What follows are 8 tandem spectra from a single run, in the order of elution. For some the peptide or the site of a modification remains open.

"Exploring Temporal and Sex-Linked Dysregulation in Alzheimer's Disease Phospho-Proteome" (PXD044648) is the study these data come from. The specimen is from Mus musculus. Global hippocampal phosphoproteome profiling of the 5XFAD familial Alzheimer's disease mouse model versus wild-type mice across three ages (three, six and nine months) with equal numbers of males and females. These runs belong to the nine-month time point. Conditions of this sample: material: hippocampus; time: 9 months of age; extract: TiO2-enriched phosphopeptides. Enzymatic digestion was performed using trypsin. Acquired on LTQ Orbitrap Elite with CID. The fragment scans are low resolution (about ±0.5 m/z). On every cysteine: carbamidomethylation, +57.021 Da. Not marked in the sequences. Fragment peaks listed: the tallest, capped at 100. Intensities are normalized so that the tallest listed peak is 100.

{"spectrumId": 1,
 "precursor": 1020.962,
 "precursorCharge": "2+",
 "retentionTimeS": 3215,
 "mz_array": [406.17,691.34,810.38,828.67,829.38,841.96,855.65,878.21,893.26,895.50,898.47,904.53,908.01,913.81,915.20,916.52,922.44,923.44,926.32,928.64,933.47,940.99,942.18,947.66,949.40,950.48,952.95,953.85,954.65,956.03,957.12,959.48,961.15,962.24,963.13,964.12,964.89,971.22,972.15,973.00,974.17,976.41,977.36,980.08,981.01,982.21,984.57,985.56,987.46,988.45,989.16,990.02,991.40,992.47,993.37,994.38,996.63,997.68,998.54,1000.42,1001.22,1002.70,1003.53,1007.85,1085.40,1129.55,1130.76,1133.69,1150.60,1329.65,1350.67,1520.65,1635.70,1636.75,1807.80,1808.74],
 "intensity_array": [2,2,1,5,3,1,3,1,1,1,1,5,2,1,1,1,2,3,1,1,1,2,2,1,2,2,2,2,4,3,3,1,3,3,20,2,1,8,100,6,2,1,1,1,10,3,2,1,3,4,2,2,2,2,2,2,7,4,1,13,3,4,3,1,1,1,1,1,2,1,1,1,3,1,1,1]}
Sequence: SAKS[+79.9663]EESLTSLHAVDGDSK
Confidence in the match: more likely than not
Also possible: SAKSEESLTS[+79.9663]LHAVDGDSK [less likely]; SAKSEES[+79.9663]LTSLHAVDGDSK [less likely]
The doubt is over which residue is modified.
Protein's organism: Mus musculus
Interpreted peaks, assuming the first: 406.17 y4, 855.65 b17-H3PO4++, 904.53 b17++, 923.44 y9-H2O, 972.15 precursor-H3PO4++, 1002.70 b10-H3PO4, 1003.53 b10-H3PO4 M+1, 1635.70 b15, 1636.75 b15 M+1

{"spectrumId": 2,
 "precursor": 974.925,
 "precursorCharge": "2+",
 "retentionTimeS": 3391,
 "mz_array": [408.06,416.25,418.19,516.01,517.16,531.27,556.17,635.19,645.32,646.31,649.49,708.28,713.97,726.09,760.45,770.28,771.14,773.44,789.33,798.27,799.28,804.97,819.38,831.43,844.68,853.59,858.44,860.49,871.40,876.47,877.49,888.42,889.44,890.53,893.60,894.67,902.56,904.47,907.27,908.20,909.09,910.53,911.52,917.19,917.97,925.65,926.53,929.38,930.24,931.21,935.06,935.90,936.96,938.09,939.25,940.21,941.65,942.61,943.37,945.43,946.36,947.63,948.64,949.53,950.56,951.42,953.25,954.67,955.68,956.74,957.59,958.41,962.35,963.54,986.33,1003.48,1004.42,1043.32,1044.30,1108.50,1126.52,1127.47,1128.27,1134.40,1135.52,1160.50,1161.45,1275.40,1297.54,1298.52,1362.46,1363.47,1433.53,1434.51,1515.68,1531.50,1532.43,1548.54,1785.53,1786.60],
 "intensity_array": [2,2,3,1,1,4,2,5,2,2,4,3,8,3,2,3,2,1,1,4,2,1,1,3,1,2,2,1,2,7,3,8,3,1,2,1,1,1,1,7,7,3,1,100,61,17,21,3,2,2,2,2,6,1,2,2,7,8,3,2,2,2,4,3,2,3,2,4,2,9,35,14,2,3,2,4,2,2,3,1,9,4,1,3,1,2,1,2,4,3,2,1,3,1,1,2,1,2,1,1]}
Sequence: SAELDASDSSS[+79.9663]SSNLSLAK
Confidence in the match: about even
Also possible: SAELDASDSSSS[+79.9663]SNLSLAK [less likely]; SAELDASDSSSSS[+79.9663]NLSLAK [less likely]; SAELDASDS[+79.9663]SSSSNLSLAK [less likely]
The doubt is over which residue is modified.
Protein's organism: Mus musculus
Interpreted peaks, assuming the first: 418.19 y4, 531.27 y5, 831.43 y16++, 876.47 b9, 877.49 b9 M+1, 888.42 y9-H3PO4, 889.44 y9-H3PO4 M+1, 925.65 precursor-H3PO4++, 963.54 b10, 1362.46 y13, 1363.47 y13 M+1, 1531.50 b15, 1532.43 b15 M+1

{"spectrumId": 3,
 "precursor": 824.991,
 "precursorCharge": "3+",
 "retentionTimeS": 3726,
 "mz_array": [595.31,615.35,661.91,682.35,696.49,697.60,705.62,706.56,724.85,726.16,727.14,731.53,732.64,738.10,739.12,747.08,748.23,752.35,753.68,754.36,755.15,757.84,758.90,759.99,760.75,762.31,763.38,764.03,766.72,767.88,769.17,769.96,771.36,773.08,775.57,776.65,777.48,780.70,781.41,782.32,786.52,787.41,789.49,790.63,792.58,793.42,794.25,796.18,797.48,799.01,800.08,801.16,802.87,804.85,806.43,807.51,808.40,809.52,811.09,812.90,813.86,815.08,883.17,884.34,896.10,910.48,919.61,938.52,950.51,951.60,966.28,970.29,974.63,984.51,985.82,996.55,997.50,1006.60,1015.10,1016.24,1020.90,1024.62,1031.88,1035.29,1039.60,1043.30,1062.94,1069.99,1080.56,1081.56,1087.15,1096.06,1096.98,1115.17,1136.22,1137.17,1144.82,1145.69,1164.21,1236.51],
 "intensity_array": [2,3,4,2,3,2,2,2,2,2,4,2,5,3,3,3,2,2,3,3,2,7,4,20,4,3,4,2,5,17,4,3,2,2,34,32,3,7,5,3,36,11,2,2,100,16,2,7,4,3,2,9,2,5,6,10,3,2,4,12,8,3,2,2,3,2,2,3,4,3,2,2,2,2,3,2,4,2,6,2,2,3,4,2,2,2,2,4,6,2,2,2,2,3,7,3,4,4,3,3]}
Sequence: IAELEEERS[+79.9663]QGS[+79.9663]TSNSDWM[+15.9949]K
Confidence in the match: more likely than not
Also possible: IAELEEERS[+79.9663]QGST[+79.9663]SNSDWM[+15.9949]K [less likely]; IAELEEERS[+79.9663]QGSTS[+79.9663]NSDWM[+15.9949]K [less likely]
The doubt is over which residue is modified.
Protein's organism: Mus musculus
Interpreted peaks, assuming the first: 682.35 y5, 792.58 precursor-H3PO4+++

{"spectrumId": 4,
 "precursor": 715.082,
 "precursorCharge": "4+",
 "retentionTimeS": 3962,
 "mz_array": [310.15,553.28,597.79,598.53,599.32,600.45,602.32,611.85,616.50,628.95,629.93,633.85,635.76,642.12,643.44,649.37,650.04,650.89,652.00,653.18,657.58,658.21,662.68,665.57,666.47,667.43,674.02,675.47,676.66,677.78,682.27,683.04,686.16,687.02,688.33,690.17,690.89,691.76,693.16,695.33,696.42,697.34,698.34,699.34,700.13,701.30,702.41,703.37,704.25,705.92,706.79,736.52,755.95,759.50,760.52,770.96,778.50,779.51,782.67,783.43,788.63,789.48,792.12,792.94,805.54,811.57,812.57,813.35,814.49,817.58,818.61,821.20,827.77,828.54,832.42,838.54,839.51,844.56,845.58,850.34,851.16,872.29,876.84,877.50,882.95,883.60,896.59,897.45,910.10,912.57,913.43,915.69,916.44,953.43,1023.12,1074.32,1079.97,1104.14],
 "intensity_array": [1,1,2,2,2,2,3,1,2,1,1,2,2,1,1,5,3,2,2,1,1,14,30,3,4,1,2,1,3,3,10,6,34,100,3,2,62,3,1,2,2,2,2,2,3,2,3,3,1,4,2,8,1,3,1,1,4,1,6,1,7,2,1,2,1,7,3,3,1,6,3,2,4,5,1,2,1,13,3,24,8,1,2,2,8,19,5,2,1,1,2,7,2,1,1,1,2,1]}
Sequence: LPVS[+79.9663]SSTSNLHVDREQDVITCYEK
Confidence in the match: about even
Also possible: LPVSS[+79.9663]STSNLHVDREQDVITCYEK [less likely]; LPVSSS[+79.9663]TSNLHVDREQDVITCYEK [less likely]; LPVSSSTS[+79.9663]NLHVDREQDVITCYEK [less likely]
The doubt is over which residue is modified.
Protein's organism: Mus musculus
Interpreted peaks, assuming the first: 682.27 y5-H2O, 690.89 precursor-H3PO4++++, 850.34 y21+++, 896.59 y14++

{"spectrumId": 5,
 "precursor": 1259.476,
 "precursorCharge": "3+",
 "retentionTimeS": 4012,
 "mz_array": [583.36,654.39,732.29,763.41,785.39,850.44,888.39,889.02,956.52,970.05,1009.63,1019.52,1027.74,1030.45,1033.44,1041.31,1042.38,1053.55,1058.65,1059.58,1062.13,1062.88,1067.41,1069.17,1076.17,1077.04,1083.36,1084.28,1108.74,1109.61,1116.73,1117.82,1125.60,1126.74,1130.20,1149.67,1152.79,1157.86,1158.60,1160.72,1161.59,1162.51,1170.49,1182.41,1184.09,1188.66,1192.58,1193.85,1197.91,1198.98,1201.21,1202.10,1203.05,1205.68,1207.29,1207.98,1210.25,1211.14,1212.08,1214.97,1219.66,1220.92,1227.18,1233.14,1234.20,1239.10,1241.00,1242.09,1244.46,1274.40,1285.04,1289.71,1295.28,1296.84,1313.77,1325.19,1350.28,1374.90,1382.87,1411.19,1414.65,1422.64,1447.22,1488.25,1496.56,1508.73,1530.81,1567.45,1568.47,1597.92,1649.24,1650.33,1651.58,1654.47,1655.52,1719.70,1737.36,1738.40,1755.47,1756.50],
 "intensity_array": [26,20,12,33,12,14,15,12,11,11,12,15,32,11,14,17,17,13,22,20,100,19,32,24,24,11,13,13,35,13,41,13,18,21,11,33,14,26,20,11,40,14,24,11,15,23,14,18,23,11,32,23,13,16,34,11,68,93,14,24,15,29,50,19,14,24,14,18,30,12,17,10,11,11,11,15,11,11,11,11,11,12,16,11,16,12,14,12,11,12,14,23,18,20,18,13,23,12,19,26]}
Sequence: VTDCGS[+79.9663]PEDSGPQDEPSYCNSEDSGQLMASYEGK
Confidence in the match: more likely than not
Also possible: VT[+79.9663]DCGSPEDSGPQDEPSYCNSEDSGQLMASYEGK [less likely]
The doubt is over which residue is modified.
Protein's organism: Mus musculus
Interpreted peaks, assuming the first: 583.36 y5, 654.39 y6, 763.41 b14++, 785.39 y7, 970.05 y17++, 1030.45 b10-H3PO4, 1041.31 b9, 1062.13 y19++, 1083.36 y10, 1126.74 y20++, 1170.49 y11, 1184.09 y21++, 1227.18 precursor-H3PO4+++, 1296.84 y23++, 1325.19 y24++, 1414.65 y13, 1496.56 b27++, 1654.47 b15, 1655.52 b15 M+1

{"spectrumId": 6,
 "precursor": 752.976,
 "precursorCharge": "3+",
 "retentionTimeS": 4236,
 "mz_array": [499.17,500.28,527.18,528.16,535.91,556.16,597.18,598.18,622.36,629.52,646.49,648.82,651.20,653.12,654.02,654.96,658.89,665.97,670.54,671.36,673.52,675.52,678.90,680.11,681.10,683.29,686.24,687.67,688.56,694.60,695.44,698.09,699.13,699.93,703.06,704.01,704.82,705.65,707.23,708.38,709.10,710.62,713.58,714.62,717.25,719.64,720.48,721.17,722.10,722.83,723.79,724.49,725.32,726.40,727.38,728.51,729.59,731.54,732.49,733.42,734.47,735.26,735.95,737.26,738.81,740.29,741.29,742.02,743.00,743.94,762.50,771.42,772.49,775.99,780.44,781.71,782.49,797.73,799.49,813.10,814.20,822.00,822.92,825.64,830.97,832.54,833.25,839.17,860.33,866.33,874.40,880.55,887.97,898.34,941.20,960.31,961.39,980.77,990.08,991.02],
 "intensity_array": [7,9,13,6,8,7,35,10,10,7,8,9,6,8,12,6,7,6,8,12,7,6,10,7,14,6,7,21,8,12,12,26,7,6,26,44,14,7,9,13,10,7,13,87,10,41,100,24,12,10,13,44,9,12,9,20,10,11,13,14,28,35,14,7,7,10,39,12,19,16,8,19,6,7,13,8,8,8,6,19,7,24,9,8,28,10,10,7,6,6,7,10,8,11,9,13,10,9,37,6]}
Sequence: DYGEELRS[+79.9663]PMTSLTPGES[+79.9663]K
Confidence in the match: about even
Also possible: DYGEELRSPMTS[+79.9663]LTPGES[+79.9663]K [less likely]; DYGEELRSPMT[+79.9663]SLTPGES[+79.9663]K [less likely]
The doubt is over which residue is modified.
Protein's organism: Mus musculus
Interpreted peaks, assuming the first: 499.17 y5-H3PO4, 500.28 y4 or y9++, 597.18 y5, 598.18 y5 M+1, 698.09 y12++ or y6, 707.23 b6, 714.62 y18+++ or b12-H2O++, 720.48 precursor-H3PO4+++, 723.79 b12++, 731.54 b13-H3PO4++, 775.99 y13++, 780.44 b13++, 832.54 y14++, 898.34 y8, 990.08 y17++

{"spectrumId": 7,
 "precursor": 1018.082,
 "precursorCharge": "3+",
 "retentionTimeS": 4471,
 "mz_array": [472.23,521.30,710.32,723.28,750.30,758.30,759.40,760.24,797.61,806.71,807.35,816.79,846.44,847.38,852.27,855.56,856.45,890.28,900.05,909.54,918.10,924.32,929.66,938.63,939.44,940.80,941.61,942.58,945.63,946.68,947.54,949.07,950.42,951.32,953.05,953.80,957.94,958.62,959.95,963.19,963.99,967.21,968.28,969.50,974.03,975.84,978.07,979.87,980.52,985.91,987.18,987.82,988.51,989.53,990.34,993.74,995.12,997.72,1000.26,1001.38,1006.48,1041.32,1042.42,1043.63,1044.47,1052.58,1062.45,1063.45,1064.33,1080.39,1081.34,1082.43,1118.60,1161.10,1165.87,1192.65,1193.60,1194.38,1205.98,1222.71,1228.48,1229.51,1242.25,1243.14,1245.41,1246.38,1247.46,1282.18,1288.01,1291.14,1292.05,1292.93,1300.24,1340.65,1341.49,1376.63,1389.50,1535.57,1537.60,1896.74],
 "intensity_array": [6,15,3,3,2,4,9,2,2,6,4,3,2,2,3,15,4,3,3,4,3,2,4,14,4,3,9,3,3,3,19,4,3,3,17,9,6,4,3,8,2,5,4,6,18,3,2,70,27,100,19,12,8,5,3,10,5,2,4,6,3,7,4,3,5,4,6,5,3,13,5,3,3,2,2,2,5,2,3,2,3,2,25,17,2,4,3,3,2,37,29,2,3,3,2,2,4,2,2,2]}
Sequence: SDVAVPLT[+79.9663]LHGYSDPGS[+79.9663]EESGADCSVSR
Confidence in the match: less likely
Also possible: SDVAVPLTLHGYS[+79.9663]DPGS[+79.9663]EESGADCSVSR [less likely]; SDVAVPLT[+79.9663]LHGYSDPGSEES[+79.9663]GADCSVSR [less likely]; SDVAVPLTLHGYS[+79.9663]DPGSEES[+79.9663]GADCSVSR [less likely]
The doubt is over which residue is modified.
Interpreted peaks, assuming the first: 472.23 b5, 710.32 y14-H3PO4++, 723.28 y6, 759.40 y14++ or b14-H2O++, 938.63 y9, 939.44 y9 M+1, 941.61 y17++, 985.91 precursor-H3PO4+++, 993.74 b18++, 1052.58 b20-H3PO4++, 1193.60 y22-H3PO4++, 1242.25 y23-H3PO4++ or y22++, 1291.14 y23++, 1340.65 y24++, 1535.57 b14

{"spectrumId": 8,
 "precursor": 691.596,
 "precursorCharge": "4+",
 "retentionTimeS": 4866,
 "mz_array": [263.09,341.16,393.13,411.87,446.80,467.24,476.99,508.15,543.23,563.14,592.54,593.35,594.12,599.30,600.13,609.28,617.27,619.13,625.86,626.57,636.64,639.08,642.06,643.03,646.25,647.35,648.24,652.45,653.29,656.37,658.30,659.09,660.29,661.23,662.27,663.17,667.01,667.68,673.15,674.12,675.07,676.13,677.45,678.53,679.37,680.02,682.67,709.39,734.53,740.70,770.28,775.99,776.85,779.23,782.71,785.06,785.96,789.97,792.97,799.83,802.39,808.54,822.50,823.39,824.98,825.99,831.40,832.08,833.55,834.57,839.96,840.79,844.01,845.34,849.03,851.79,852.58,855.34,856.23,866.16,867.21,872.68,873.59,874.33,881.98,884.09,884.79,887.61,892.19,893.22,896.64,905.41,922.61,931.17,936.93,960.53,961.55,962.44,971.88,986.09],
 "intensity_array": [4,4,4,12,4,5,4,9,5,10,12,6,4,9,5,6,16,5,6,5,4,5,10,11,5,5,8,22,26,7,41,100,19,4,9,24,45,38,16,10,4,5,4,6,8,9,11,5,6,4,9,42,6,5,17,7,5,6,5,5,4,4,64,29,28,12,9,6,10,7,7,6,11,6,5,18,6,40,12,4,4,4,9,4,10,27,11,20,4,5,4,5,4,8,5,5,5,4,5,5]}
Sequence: LSAS[+79.9663]PQEVGKPYLESFQPNLHITK
Confidence in the match: about even
Also possible: LS[+79.9663]ASPQEVGKPYLESFQPNLHITK [less likely]
The doubt is over which residue is modified.
Interpreted peaks, assuming the first: 341.16 b4-H3PO4, 411.87 y7++, 563.14 y14+++, 667.01 precursor-H3PO4++++, 775.99 y20+++, 785.06 b15-H3PO4++, 822.50 y7, 823.39 y7 M+1, 824.98 b15-H2O++, 844.01 y14++, 855.34 y22+++, 922.61 b17-H3PO4++